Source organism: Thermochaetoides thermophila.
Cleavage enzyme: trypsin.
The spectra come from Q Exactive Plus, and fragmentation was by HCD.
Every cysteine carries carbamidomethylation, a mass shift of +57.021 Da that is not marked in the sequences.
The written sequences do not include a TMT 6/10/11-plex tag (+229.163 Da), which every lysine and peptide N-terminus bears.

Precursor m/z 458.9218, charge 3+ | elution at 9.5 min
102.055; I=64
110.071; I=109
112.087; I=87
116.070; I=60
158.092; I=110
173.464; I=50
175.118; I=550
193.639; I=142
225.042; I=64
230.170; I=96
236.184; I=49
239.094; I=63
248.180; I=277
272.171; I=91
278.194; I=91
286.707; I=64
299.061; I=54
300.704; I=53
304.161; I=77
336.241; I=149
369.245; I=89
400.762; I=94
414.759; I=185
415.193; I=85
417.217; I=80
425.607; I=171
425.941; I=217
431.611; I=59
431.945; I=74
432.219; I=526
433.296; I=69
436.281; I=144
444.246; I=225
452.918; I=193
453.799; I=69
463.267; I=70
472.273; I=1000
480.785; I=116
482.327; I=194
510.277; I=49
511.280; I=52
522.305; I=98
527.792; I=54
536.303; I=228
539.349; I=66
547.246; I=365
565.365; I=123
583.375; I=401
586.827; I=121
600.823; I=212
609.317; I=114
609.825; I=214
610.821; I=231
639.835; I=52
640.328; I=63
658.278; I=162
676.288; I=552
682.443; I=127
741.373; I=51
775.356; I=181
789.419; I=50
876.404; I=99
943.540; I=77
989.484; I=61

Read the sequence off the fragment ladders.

The precursor ion (m/z 458.9218, charge 3+) has a neutral mass of 1373.744 Da.

y series read C-terminus first; origin at water plus a proton (19.018):
y1 175.118: +156.100 = R
y2 304.161: +129.043 = E
y3 432.219: +128.058 = Q
y4 547.246: +115.027 = D
y5 676.288: +129.042 = E
y6 775.356: +99.068 = V
y7 876.404: +101.048 = T
y8 989.484: +113.080 = L/I
Gap between the last y ion and the whole peptide (MH+): 385.27 = R with the terminal +229.16

The peptide in the match is RLTVEDQER, at 1373.747 Da by calculation. Telling L from I takes more than these masses.

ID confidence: very high, 99%
Assignments: imm E at 102.055; imm R-NH3 at 112.087; y1-NH3 at 158.092; y1 at 175.118; b1^2 at 193.639; whole tag at 230.170; b3^2 at 300.704; y2 at 304.161; b5^2 at 414.759; y3-NH3 at 415.193; y3 at 432.219; precursor-H2O^3 at 452.918; b6-H2O^2 at 463.267; b6^2 at 472.273; b2-NH3 at 482.327; b7-NH3^2 at 527.792; b7^2 at 536.303; y4 at 547.246; b3-NH3 at 583.375; b8^2 at 600.823; y5-H2O at 658.278; y5 at 676.288; b4-NH3 at 682.443; y6 at 775.356; y7 at 876.404; b6 at 943.540; y8 at 989.484